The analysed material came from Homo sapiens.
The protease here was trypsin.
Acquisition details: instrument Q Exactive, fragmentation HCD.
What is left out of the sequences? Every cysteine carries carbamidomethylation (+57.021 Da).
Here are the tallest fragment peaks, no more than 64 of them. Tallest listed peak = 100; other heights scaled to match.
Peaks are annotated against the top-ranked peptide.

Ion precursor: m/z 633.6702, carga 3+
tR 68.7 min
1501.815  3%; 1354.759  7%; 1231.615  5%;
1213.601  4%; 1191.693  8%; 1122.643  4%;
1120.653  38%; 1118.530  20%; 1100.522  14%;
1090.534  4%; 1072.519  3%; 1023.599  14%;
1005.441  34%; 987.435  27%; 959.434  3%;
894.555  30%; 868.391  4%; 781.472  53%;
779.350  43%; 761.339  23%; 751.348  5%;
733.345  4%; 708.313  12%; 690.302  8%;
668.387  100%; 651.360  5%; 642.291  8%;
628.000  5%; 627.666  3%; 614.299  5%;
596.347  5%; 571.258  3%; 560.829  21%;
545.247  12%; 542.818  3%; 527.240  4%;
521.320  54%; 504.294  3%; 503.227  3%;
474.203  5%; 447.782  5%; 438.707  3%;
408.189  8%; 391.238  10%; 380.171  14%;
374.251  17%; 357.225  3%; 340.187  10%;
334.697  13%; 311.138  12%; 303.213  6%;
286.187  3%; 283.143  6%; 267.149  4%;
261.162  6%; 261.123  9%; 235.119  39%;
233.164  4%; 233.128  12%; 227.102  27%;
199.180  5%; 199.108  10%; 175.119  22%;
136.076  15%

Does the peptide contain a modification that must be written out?
The answer is no.

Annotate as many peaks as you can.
{"Imm-Y": 136.076, "y1": 175.119, "int PE-28": 199.108, "int PE": 227.102, "int PY-28": 233.128, "b2": 235.119, "int PY": 261.123, "y4^2": 261.162, "int YF-28": 283.143, "y2-17": 286.187, "y2": 303.213, "int YF": 311.138, "y5^2": 334.697, "int PEL": 340.187, "y3-17": 357.225, "y3": 374.251, "b3-18": 380.171, "y6^2": 391.238, "int PYF": 408.189, "b7^2": 438.707, "y7^2": 447.782, "int YFY": 474.203, "b8^2": 503.227, "y4-17": 504.294, "y4": 521.320, "b4-18": 527.240, "b4": 545.247, "y9^2": 560.829, "int PYFY": 571.258, "y10^2": 596.347, "precursor-18^3": 627.666, "precursor-17^3": 628.000, "int PYFYA": 642.291, "y5-17": 651.360, "y5": 668.387, "b5-18": 690.302, "b5": 708.313, "b6-18": 761.339, "b6": 779.350, "y6": 781.472, "y7": 894.555, "b8-18": 987.435, "b8": 1005.441, "y8": 1023.599, "a9": 1090.534, "b9-18": 1100.522, "b9": 1118.530, "y9": 1120.653, "y10": 1191.693, "b10-18": 1213.601, "b10": 1231.615, "y11": 1354.759, "y12": 1501.815}

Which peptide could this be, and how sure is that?
* HPYFYAPELLFFAKR: 99%

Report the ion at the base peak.
Ion: y5. m/z: 668.387. Corresponds to the last 5 residues (FFAKR), charge 1+.

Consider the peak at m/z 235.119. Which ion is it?
m/z 235.119: b2, the first 2 residues (HP), charge 1+.

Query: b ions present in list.
b2, b4, b5, b6, b7, b8, b9 and b10.